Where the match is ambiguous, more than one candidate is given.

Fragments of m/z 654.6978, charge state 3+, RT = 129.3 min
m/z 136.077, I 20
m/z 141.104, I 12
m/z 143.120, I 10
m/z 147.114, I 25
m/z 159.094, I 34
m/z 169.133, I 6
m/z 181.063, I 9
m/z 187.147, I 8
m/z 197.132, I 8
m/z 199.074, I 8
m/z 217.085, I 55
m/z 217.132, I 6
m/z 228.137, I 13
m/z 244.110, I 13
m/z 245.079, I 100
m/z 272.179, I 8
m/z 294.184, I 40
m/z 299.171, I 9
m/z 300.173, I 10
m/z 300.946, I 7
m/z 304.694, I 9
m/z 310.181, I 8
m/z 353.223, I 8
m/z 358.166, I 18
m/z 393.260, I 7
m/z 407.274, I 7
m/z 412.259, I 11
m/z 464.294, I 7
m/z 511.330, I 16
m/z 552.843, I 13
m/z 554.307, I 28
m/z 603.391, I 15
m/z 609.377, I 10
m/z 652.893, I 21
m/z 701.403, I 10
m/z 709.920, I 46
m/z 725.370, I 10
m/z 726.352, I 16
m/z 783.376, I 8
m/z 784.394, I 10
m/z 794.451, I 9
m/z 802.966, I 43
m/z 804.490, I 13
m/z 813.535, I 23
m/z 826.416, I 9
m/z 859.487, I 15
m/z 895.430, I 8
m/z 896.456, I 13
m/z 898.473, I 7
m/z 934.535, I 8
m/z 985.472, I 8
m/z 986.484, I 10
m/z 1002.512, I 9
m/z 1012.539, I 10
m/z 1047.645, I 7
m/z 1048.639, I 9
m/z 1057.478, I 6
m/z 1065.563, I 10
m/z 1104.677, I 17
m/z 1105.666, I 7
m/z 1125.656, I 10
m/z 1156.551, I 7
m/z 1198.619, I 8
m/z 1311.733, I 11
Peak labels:
147.114,y1
294.184,y2
407.274,y3
603.391,y5
813.535,y7
1047.645,y9
1104.677,y10
552.843,y10²⁺
609.377,y11²⁺
652.893,y12²⁺
709.920,y13²⁺
802.966,y14²⁺
859.487,y15²⁺
245.079,b2
358.166,b3
701.403,y13-NH3²⁺
794.451,y14-NH3²⁺
217.085,a2
197.132,internal PV
272.179,internal LW-CO
300.173,internal LW
159.094,immonium W
Peptide candidates:
* DELWNSLGPHPIPVIFK	confident
PTMs: none | Monoisotopic mass: 1961.0411 Da | Matched intensity: 56% | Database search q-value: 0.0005 | Protein: Exostosin-like 2 (EXTL2, Q9UBQ6) | Location: 108-124 | Termini: one end was not made by the enzyme

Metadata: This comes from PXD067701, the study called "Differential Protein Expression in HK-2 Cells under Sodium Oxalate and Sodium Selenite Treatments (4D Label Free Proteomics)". The origin of the sample is Homo sapiens. The sample: strain: HK-2; material: cells. The digesting enzyme was trypsin. For these measurements the instrument was Q Exactive and fragmentation was done by HCD.